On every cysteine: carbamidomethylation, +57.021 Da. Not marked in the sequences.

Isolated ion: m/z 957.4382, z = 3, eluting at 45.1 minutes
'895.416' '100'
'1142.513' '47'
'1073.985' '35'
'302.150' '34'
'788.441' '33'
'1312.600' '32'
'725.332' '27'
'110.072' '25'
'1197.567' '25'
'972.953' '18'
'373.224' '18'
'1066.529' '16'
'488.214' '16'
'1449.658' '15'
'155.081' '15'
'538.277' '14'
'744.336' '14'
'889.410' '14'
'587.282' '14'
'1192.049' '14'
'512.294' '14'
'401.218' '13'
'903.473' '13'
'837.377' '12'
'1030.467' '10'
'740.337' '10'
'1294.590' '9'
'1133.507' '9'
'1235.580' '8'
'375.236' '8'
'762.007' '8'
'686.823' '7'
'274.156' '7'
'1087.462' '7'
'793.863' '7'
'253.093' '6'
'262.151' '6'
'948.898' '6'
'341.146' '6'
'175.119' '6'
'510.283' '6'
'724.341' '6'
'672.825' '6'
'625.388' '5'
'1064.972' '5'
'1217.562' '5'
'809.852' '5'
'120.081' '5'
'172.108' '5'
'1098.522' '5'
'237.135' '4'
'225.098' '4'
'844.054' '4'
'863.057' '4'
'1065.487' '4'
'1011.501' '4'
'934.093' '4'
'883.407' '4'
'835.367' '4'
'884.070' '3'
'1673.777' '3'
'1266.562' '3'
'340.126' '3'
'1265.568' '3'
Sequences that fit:
* ADPGFVHSDGTISHHDMYDYLHLSR (very strong, 99%)
Modifications: none; Monoisotopic mass: 2869.2878 Da; Intensity explained: 73%; Cleavages seen: 17 of 24; From protein: Platelet-activating factor acetylhydrolase IB subunit alpha1 (PAFAH1B3, Q15102); Measured neutral mass: 2869.293 Da
Interpreted peaks: {"110.072": "immonium H", "120.081": "immonium F", "155.081": "internal-PG", "175.119": "y1", "225.098": "internal-HS", "237.135": "internal-VH", "253.093": "internal-HD", "262.151": "y2", "302.150": "internal-PGF", "340.126": "internal-HSD", "341.146": "b4", "375.236": "y3", "401.218": "internal-PGFV", "488.214": "b5", "512.294": "y4", "538.277": "internal-PGFVH", "587.282": "b6", "724.341": "b7", "725.332": "y11++", "788.441": "y6", "793.863": "y12++", "895.416": "y23+++", "903.473": "y7", "972.953": "y16++", "1030.467": "y17++", "1064.972": "y18-H2O++", "1066.529": "y8", "1073.985": "y18++", "1133.507": "y19-H2O++", "1142.513": "y19++", "1192.049": "y20++", "1294.590": "y10-H2O", "1312.600": "y10", "1449.658": "y11"}

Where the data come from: Species sampled: Homo sapiens. The spectra were recorded with HCD fragmentation.